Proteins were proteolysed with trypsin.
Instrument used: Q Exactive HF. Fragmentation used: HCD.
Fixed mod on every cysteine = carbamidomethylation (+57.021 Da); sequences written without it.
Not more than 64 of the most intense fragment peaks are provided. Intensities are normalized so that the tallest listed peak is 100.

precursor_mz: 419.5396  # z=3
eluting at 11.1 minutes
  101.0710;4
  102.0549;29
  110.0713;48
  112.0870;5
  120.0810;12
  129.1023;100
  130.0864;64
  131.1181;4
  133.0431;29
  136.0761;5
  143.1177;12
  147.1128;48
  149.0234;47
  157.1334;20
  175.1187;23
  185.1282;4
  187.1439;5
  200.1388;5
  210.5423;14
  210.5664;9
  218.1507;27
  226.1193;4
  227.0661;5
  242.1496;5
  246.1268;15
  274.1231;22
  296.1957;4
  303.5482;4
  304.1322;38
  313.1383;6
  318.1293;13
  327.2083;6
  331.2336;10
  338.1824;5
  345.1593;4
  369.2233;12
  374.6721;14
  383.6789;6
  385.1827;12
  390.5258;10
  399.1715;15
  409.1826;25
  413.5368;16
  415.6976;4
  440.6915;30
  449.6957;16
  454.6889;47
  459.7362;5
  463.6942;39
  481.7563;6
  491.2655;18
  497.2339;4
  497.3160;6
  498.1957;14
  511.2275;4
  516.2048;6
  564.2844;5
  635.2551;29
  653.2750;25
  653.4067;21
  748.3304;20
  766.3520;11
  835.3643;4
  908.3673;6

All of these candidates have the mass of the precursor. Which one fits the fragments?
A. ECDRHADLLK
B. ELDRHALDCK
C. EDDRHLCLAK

Answer: C

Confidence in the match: secure, 99%
Explained peaks: 129.1023 is y1-H2O, 130.0864 is y1-NH3, 110.0713 is Imm-H, 147.1128 is y1, 454.6889 is b7-H2O²⁺, 463.6942 is b7²⁺, 102.0549 is a1, 635.2551 is b5-H2O, 133.0431 is Imm-C(cam), 218.1507 is y2, 653.2750 is b5, 274.1231 is internal LC, 157.1334 is internal LA-CO, 748.3304 is b6-H2O, 491.2655 is y4, 413.5368 is precursor-H2O³⁺, 246.1268 is internal LC-CO, 374.6721 is b6-H2O²⁺, 498.1957 is b4-H2O, 318.1293 is b5-H2O²⁺, 766.3520 is b6, 331.2336 is y3, 383.6789 is b6²⁺, 516.2048 is b4, 908.3673 is b7-H2O, 227.0661 is b2-H2O, 564.2844 is y9²⁺, 112.0870 is Imm-R-NH3, 200.1388 is y2-H2O, 338.1824 is y8³⁺, 185.1282 is internal LA, 511.2275 is b8-H2O²⁺, 345.1593 is internal CLA